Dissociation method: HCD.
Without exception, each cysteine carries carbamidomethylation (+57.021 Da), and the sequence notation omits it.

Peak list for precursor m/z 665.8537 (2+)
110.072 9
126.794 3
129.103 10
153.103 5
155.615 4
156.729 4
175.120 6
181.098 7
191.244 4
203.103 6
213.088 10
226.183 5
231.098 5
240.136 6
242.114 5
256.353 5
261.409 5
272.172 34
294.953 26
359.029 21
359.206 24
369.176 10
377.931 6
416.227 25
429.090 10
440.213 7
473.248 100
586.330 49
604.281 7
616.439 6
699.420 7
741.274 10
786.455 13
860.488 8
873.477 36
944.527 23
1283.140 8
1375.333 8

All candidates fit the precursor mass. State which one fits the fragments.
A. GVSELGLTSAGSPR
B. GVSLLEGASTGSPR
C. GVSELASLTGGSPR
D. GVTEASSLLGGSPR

Answer: D

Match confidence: secure
Peak assignments: y1 175.120, y2 272.172, y3 359.206, y4 416.227, y5 473.248, y6 586.330, y7 699.420, y8 786.455, y9 873.477, y10 944.527, b3-H2O 240.136, b4-H2O 369.176, b5-H2O 440.213, a2 129.103, internal TE-CO 203.103, internal TE-H2O 213.088, internal TE 231.098, internal GSP 242.114